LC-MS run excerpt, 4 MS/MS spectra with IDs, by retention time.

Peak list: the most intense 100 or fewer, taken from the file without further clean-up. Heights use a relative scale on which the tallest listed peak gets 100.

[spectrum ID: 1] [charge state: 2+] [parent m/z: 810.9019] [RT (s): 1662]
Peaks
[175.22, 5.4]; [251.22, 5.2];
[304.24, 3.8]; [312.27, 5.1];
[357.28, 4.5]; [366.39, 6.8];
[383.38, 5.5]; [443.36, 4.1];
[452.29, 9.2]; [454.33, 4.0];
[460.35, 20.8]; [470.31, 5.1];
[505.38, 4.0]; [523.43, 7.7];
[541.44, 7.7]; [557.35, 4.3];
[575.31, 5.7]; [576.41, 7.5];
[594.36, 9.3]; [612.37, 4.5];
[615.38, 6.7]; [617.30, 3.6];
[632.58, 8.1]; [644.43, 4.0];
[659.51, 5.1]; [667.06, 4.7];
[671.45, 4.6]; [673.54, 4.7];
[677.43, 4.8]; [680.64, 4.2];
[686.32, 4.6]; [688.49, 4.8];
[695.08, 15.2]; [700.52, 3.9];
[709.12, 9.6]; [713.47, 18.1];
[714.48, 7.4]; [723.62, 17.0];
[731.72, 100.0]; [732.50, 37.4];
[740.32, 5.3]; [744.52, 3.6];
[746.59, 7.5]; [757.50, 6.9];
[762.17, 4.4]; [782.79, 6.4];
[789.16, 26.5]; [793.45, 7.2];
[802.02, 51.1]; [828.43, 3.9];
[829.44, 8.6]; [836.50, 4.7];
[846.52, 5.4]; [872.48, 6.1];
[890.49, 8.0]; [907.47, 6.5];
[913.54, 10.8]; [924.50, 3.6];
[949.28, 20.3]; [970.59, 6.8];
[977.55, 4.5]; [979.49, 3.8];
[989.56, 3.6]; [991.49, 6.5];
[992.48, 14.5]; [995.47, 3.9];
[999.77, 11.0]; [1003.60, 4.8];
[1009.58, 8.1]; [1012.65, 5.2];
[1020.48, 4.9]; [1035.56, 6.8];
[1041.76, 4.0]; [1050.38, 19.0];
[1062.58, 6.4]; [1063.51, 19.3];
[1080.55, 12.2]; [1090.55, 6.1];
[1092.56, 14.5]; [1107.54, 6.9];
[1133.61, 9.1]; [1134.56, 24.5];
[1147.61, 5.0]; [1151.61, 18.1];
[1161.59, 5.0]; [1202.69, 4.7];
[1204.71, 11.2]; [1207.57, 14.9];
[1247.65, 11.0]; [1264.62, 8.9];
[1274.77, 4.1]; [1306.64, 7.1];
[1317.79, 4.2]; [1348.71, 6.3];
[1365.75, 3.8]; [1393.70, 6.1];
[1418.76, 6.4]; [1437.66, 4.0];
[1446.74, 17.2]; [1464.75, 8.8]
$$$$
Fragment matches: [(175.22, "y1 +R"), (304.24, "y2 +E"), (460.35, "y3 +R"), (575.31, "y4 +D"), (846.52, "y7 +DVG"), (1009.58, "y8 +Y"), (505.38, "y8²⁺"), (1080.55, "y9 +A"), (1151.61, "y10 +A"), (576.41, "y10²⁺"), (1264.62, "y11 +L"), (1365.75, "y12 +T"), (731.72, "y13²⁺ +P"), (357.28, "b4"), (470.31, "b5 +L"), (541.44, "b6 +A"), (612.37, "b7 +A"), (890.49, "b9 +YD"), (989.56, "b10 +V"), (1161.59, "b12 +GD"), (1317.79, "b13 +R"), (1446.74, "b14 +E"), (443.36, "y3-NH3"), (557.35, "y4-H2O"), (615.38, "y5-NH3"), (713.47, "y6-H2O"), (828.43, "y7-H2O"), (829.44, "y7-NH3"), (991.49, "y8-H2O"), (992.48, "y8-NH3"), (1062.58, "y9-H2O"), (1063.51, "y9-NH3"), (1134.56, "y10-NH3"), (1247.65, "y11-NH3"), (1348.71, "y12-NH3"), (452.29, "b5-H2O"), (523.43, "b6-H2O"), (594.36, "b7-H2O"), (757.50, "b8-H2O"), (872.48, "b9-H2O"), (1418.76, "a14"), (1133.61, "y10-H2O or a12"), (802.02, "parent-H2O²⁺")]
Match: GTPTLAAYDVGDRER
Posterior probability: 0.99
PTMs: none; Observed mass: 1619.789 Da

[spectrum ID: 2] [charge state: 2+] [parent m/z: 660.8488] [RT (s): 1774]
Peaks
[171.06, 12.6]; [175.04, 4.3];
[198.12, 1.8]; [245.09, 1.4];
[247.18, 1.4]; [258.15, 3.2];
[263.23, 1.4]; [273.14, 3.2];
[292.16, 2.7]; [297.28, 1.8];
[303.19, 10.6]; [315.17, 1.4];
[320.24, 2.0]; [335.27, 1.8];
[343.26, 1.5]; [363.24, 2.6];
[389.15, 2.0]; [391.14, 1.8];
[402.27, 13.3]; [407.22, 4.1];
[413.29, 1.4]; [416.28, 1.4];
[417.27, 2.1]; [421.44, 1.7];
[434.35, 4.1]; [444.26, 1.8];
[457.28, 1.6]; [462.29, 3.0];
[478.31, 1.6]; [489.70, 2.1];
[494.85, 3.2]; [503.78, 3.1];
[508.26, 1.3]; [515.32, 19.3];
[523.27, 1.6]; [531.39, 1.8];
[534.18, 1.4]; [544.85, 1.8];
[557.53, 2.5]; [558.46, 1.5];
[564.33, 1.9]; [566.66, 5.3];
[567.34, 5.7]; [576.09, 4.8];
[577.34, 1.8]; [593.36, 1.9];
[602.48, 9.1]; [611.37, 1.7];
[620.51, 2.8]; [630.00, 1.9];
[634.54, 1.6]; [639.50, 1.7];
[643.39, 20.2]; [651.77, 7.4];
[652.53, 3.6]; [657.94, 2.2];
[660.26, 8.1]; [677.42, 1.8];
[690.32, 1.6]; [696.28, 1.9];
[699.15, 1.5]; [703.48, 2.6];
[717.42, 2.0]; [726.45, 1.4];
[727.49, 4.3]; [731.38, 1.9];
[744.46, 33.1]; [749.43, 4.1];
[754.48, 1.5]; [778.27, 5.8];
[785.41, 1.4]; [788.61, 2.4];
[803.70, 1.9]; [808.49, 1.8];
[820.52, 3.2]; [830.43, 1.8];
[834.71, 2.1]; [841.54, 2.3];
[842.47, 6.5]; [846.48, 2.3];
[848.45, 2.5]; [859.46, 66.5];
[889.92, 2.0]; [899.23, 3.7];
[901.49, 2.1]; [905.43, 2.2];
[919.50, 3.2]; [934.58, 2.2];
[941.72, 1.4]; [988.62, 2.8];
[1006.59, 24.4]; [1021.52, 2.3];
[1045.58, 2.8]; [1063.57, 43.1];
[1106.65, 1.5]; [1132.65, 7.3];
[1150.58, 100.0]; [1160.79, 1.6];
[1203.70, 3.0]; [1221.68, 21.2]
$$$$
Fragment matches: [(175.04, "y1 +R"), (303.19, "y2 +Q"), (402.27, "y3 +V"), (515.32, "y4 +L"), (643.39, "y5 +Q"), (744.46, "y6 +T"), (859.46, "y7 +D"), (1006.59, "y8 +F"), (503.78, "y8²⁺"), (1063.57, "y9 +G"), (1150.58, "y10 +S"), (1221.68, "y11 +A"), (171.06, "b2 +VA"), (258.15, "b3 +S"), (462.29, "b5 +GF"), (919.50, "b9"), (727.49, "y6-NH3"), (841.54, "y7-H2O"), (842.47, "y7-NH3"), (988.62, "y8-H2O"), (1045.58, "y9-H2O"), (1132.65, "y10-H2O"), (1203.70, "y11-H2O"), (602.48, "y11-H2O²⁺"), (901.49, "b9-H2O"), (434.35, "a5")]
Match: VASGFDTQLVQR
Posterior probability: 0.99
PTMs: none; Observed mass: 1319.683 Da

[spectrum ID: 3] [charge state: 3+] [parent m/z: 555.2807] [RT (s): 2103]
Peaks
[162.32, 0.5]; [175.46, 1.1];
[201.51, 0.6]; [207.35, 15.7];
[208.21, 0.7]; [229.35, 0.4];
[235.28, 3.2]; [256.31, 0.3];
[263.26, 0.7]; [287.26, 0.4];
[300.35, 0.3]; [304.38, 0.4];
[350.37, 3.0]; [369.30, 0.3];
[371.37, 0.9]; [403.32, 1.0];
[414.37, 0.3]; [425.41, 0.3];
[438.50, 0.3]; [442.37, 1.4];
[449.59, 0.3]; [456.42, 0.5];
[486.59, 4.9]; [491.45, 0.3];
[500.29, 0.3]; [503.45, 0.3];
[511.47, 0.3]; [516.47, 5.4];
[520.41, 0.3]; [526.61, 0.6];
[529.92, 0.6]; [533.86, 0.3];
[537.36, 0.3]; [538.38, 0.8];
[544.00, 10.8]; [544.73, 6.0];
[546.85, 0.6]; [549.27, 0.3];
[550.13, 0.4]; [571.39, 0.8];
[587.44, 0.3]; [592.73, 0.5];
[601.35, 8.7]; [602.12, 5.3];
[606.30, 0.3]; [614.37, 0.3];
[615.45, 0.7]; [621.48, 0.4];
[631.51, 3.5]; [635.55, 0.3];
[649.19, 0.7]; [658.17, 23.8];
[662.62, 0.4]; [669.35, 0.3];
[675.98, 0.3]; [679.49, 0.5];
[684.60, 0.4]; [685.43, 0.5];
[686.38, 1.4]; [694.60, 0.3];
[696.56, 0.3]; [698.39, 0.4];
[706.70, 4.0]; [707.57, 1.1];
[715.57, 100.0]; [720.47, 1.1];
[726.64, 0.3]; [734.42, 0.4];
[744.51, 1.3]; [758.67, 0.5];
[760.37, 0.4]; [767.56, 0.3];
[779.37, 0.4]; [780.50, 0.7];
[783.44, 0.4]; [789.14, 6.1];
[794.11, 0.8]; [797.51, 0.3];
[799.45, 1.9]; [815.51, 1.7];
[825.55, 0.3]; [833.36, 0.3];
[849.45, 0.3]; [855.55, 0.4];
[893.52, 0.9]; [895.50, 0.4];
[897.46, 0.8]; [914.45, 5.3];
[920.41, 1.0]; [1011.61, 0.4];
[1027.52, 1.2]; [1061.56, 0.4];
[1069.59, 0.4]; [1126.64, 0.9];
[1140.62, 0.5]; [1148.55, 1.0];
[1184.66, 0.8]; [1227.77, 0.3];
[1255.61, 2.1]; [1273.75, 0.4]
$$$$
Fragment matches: [(516.47, "y4"), (486.59, "y8²⁺"), (544.00, "y9²⁺ +D"), (601.35, "y10²⁺ +D"), (658.17, "y11²⁺ +L"), (715.57, "y12²⁺ +D"), (789.14, "y13²⁺ +F"), (235.28, "b2 +SF"), (350.37, "b3 +D"), (706.70, "y12-H2O²⁺"), (207.35, "a2")]
Match: SFDLDDRALDLVER
Posterior probability: 0.99
PTMs: none; Observed mass: 1662.820 Da

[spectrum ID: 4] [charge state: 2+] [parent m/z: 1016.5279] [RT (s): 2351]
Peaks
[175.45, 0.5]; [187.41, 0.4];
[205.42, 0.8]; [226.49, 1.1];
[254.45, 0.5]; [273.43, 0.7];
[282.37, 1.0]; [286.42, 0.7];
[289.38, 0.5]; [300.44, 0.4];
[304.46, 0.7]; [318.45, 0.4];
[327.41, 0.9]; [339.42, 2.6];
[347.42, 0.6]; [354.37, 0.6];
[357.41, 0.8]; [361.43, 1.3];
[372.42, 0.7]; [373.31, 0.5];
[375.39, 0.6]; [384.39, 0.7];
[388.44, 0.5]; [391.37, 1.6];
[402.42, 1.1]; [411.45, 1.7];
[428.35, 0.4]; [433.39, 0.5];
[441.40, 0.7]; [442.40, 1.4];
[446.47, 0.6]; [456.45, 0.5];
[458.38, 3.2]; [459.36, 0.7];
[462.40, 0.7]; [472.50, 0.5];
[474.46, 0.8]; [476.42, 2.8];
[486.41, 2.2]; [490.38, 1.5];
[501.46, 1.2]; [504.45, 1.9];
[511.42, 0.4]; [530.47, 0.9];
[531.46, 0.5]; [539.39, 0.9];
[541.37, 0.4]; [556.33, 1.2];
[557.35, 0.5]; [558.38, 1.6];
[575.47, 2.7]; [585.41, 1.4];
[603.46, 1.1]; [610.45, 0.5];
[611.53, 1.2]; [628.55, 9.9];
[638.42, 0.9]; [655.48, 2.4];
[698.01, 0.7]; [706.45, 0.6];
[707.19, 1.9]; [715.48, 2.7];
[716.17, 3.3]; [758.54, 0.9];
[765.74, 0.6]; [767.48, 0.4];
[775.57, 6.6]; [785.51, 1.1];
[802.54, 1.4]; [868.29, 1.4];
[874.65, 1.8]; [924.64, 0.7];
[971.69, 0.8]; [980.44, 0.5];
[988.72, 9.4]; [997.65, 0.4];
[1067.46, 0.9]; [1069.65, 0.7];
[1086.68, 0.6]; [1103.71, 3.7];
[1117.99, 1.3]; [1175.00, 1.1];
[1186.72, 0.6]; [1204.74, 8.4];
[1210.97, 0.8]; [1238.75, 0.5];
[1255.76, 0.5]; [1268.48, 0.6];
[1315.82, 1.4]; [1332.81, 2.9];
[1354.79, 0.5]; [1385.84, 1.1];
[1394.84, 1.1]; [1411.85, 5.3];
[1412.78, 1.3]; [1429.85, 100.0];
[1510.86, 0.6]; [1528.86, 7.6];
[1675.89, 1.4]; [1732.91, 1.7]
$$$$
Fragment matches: [(628.55, "y6"), (775.57, "y7 +F"), (988.72, "y9 +NV"), (1103.71, "y10 +D"), (1204.74, "y11 +T"), (1332.81, "y12 +Q"), (1429.85, "y13 +P"), (715.48, "y13²⁺"), (1528.86, "y14 +V"), (1411.85, "y13-H2O"), (339.42, "b4-H2O"), (486.41, "b5-H2O"), (476.42, "a5"), (575.47, "a6")]
Match: EGIGFVPQTDNVFPGLSVR
Posterior probability: 0.99
PTMs: none; Observed mass: 2031.041 Da

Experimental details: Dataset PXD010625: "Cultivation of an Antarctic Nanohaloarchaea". Recorded for this sample: run type: fraction series; organism: Candidatus Nanohaloarchaeum antarcticus with Halorubrum lacusprofundi (enrichment co-culture); material: cells (whole cell protein extract); extract: SDS-PAGE gel slice, in-gel trypsin digest; fraction: gel slice below 52 kDa. The protease here was trypsin. Instrument for these spectra: Orbitrap Fusion Lumos. MS2 resolution: low (0.5 m/z tolerance).